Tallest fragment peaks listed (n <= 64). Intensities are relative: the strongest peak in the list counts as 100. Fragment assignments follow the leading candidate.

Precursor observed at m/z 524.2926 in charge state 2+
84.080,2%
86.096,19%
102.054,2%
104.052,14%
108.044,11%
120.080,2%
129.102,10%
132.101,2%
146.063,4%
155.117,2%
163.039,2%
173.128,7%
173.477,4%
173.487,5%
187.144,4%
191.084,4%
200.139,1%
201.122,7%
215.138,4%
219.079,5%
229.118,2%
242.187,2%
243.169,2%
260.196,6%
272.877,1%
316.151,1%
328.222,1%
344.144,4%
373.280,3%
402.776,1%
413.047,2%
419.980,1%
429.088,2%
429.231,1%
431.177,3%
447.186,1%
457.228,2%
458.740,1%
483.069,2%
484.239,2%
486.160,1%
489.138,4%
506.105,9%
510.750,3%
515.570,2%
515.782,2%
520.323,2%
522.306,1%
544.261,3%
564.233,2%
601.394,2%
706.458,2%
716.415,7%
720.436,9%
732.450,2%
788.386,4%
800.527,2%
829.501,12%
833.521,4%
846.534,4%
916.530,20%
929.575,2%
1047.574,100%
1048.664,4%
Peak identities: 84.080 (imm(K-NH3)), 86.096 (imm(L/I)), 104.052 (imm(M)), 132.101 (y1), 191.084 (a2), 219.079 (b2), 242.187 (y2-H2O), 243.169 (y2-NH3), 260.196 (y2), 316.151 (internal-SLD), 344.144 (internal-LDD), 373.280 (y3), 431.177 (internal-SLDD), 447.186 (b4), 457.228 (internal-LDDI), 458.740 (b8++), 515.782 (precursor-NH3++), 601.394 (y5), 716.415 (y6), 788.386 (b7), 829.501 (y7), 916.530 (y8), 1047.574 (precursor)
Assignment: MSLDDIIKL
Probability correct: 0.99
Competing matches: n/a
Modified residues: none | Matched intensity: 61% | Bond coverage: 7 of 8

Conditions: Sample from Homo sapiens. The sample: run type: fraction series; strain: SK-N-MC expressing HLA-A*02:01; material: cells; health: Ewing sarcoma; treatment: untreated; extract: HLA class I peptides (bb7.2 immunoprecipitation); fraction: 10. These peptides were analyzed without prior protease digestion. Spectra from Orbitrap Fusion.